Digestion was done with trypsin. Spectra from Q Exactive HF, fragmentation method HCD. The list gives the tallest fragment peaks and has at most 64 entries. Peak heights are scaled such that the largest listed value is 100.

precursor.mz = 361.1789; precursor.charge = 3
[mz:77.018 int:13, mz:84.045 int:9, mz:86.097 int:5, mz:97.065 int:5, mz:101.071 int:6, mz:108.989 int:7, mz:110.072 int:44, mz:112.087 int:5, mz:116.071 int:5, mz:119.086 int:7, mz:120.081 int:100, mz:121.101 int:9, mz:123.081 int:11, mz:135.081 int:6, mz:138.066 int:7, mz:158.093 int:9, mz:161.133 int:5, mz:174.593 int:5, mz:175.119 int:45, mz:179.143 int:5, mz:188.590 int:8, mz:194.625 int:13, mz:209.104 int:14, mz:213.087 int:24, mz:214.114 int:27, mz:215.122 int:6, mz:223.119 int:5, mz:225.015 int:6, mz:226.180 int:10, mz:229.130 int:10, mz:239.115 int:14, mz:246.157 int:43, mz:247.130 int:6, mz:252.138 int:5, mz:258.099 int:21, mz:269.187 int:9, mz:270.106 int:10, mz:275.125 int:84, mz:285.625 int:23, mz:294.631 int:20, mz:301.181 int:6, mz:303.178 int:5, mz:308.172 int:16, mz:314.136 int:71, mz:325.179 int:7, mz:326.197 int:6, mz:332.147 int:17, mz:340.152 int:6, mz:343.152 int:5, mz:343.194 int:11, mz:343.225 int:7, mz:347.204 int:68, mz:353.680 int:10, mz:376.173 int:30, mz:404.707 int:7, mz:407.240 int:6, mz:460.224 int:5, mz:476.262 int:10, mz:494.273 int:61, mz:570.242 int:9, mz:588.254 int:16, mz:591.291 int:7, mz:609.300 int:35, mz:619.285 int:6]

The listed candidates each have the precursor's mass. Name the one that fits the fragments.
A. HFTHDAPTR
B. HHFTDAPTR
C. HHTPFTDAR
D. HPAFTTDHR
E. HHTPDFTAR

HHTPDFTAR (E).

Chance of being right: 99%
Peak labels:
| m/z | ion |
|---|---|
| 110.072 | imm H |
| 112.087 | imm R-NH3 |
| 120.081 | imm F |
| 138.066 | b2++ |
| 158.093 | y1-NH3+ |
| 175.119 | y1+ |
| 188.590 | b3++ |
| 213.087 | int PD |
| 229.130 | y2-NH3+ |
| 239.115 | int HT |
| 246.157 | y2+ |
| 247.130 | a2+ |
| 275.125 | b2+ |
| 285.625 | b5-H2O++ |
| 294.631 | b5++ |
| 314.136 | int TPD |
| 347.204 | y3+ |
| 353.680 | y6++ |
| 376.173 | b3+ |
| 476.262 | y4-H2O+ |
| 494.273 | y4+ |
| 570.242 | b5-H2O+ |
| 588.254 | b5+ |
| 591.291 | y5-H2O+ |
| 609.300 | y5+ |